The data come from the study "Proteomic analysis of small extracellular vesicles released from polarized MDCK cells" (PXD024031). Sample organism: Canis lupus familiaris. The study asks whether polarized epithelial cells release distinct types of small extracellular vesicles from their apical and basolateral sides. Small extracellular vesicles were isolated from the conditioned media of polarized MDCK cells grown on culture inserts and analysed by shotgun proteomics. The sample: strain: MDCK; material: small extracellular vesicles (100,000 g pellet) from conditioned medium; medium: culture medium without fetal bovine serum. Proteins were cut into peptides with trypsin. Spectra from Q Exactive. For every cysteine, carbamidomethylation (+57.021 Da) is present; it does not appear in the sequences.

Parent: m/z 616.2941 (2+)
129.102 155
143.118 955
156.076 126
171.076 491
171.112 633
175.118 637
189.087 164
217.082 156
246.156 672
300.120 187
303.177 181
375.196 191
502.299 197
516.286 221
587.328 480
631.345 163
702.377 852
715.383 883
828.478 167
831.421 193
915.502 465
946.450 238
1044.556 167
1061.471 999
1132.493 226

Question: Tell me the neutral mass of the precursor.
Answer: 1230.574 Da, i.e. (m/z − 1.00728) × 2.

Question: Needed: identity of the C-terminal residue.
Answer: K = lysine.

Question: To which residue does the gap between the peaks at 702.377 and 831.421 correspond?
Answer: The difference is 129.044, which corresponds to glutamate (E), residue mass 129.043.

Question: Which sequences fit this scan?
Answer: VADDEAEAAAAAK [0.99]

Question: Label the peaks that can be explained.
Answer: 129.102 -> y1-H2O, 143.118 -> a2, 171.112 -> b2, 502.299 -> y6, 631.345 -> y7, 702.377 -> y8, 831.421 -> y9, 946.450 -> y10, 1061.471 -> y11, 1132.493 -> y12
Probable co-eluting peptide: STESLQANVQR, 2+, precursor 616.81. Ions: 175.118 -> y1, 189.087 -> b2, 303.177 -> y2, 516.286 -> y4, 587.328 -> y5, 715.383 -> y6, 915.502 -> y8